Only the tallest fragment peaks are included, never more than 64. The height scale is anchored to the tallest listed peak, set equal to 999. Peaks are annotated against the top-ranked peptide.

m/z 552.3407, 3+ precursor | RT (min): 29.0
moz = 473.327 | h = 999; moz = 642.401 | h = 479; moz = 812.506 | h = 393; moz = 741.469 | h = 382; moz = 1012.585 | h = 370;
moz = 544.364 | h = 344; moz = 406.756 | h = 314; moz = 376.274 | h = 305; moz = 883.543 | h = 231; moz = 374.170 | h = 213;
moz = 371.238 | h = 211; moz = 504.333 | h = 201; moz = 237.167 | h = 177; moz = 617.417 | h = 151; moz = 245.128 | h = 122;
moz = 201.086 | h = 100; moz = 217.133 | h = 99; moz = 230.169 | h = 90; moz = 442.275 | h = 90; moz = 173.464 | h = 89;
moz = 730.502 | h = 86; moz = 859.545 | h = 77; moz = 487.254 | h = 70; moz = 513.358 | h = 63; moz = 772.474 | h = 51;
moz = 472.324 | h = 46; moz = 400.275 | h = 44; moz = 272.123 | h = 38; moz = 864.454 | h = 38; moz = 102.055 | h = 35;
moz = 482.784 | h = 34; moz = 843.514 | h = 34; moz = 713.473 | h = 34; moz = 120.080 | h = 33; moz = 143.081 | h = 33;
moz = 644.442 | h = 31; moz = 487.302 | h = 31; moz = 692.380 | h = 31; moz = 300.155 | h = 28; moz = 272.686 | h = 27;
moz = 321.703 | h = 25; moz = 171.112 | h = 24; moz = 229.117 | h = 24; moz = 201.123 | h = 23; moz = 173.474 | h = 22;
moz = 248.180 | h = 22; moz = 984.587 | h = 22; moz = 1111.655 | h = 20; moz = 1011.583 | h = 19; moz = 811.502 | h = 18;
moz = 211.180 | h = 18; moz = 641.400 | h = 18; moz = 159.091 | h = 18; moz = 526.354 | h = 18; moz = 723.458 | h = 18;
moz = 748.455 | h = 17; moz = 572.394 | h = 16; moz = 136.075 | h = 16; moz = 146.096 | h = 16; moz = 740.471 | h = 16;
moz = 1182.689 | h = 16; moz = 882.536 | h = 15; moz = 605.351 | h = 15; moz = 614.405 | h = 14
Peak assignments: 376.274: y1 | 473.327: y2 | 237.167: y2++ | 544.364: y3 | 272.686: y3++ | 772.474: y5 | 843.514: y6 | 400.275: b2 | 513.358: b3 | 642.401: b4 | 741.469: b5 | 812.506: b6 | 883.543: b7 | 1012.585: b8 | 1111.655: b9 | 1182.689: b10 | 526.354: y3-H2O | 723.458: b5-H2O | 614.405: a4 | 713.473: a5 | 984.587: a8 | 143.081: int AA | 171.112: int VA | 201.086: int AE | 201.123: int EV-CO | 229.117: int EV | 272.123: int AAE | 300.155: int EVA | 102.055: imm(E) | 230.169: cleaved tag
Call: [TMT6plex]-GLIEVAAEVAPK[TMT6plex], confident, 99%
Bonds covered: 10 of 11
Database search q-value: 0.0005
Source protein: Malate dehydrogenase (CTHT_0070260, G0SHJ7)
Protein's organism: Chaetomium thermophilum
Measured neutral mass: 1654.000 Da
Order taken from the database: G1-L2

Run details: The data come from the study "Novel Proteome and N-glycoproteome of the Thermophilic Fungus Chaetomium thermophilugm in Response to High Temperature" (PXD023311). Derived from Thermochaetoides thermophila. Experimental condition: strain: CGMCC 3.17990; material: mycelium; medium: CCM medium; time: 3 days growth; temperature: 30, 50 and 55 °C mixed in one TMT set; fraction: 5. The proteins underwent trypsin digestion. Fragmentation: HCD; instrument: Q Exactive Plus.